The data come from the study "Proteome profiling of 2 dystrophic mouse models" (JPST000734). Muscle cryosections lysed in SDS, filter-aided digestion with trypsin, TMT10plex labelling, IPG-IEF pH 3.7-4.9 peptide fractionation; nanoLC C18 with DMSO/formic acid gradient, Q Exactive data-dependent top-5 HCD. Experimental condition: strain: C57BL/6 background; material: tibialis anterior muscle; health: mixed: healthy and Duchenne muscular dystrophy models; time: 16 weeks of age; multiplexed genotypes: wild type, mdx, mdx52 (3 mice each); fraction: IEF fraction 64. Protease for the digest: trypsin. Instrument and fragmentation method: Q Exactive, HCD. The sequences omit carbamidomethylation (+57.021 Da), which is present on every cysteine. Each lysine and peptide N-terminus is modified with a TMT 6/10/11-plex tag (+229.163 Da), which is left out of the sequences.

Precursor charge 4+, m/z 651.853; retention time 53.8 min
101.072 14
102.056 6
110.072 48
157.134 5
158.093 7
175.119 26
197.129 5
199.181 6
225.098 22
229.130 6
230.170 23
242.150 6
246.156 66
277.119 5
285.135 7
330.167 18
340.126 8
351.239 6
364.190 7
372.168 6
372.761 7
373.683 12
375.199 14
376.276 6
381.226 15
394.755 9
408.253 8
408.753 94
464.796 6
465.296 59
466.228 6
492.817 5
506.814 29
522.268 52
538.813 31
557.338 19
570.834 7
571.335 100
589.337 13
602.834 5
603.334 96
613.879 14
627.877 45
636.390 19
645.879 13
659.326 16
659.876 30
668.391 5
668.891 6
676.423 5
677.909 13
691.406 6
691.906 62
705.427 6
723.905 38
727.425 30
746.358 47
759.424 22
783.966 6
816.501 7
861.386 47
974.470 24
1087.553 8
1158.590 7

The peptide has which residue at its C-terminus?
Arginine (R).

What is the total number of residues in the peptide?
Length: 18 residues.

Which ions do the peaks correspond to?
[(101.07, "imm. Q"), (102.06, "imm. E"), (110.07, "imm. H"), (158.09, "y1-NH3"), (175.12, "y1"), (225.10, "int(SH)"), (229.13, "y2-NH3"), (230.17, "whole tag"), (242.15, "int(LQ)"), (246.16, "y2"), (277.12, "int(FE)"), (285.14, "int(HF)"), (330.17, "y5^2+"), (340.13, "int(DSH)"), (351.24, "b2^2+"), (372.17, "int(SHF)"), (373.68, "y6^2+"), (375.20, "y3"), (408.75, "b3^2+"), (465.30, "b4^2+"), (522.27, "y4"), (538.81, "b5^2+"), (603.33, "b6^2+"), (659.33, "y5"), (659.88, "b7^2+"), (723.91, "b8^2+"), (746.36, "y6"), (759.42, "b9^2+"), (816.50, "b3"), (861.39, "y7"), (974.47, "y8"), (1087.55, "y9"), (1158.59, "y10")]

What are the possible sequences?
NKDLM(ox)ELQALIDSHFEAR (firm)

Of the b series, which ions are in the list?
b2, b3, b4, b5, b6, b7, b8 and b9.